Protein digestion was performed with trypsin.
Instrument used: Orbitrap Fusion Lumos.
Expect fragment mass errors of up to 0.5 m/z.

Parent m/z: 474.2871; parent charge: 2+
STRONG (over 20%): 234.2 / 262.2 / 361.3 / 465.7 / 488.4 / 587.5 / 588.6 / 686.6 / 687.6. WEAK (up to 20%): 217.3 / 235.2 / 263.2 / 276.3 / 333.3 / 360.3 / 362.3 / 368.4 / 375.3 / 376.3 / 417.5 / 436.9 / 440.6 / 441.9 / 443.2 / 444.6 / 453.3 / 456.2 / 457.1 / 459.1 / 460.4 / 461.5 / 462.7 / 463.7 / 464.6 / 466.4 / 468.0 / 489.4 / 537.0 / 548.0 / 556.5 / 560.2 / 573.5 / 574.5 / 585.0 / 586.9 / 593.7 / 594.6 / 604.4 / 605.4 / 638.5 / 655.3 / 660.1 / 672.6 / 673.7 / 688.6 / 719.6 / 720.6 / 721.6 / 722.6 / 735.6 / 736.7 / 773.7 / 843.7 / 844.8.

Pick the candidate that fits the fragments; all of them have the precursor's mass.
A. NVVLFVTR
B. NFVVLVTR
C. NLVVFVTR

The answer is B. The counts of b and y ions that match are 6 for A, 12 for B and 8 for C.

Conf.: high
Assigned peaks:
a2+: 234.2
b2+: 262.2
y2+: 276.3
a3+: 333.3
b3+: 361.3
b3+ isotope: 362.3
y3+: 375.3
y3+ isotope: 376.3
b4+: 460.4
b4+ isotope: 461.5
parent-H2O++: 465.7
y4+: 488.4
y4+ isotope: 489.4
b5-NH3+: 556.5
b5+: 573.5
b5+ isotope: 574.5
y5+: 587.5
y5+ isotope: 588.6
b6+: 672.6
b6+ isotope: 673.7
y6+: 686.6
y6+ isotope: 687.6
b7+: 773.7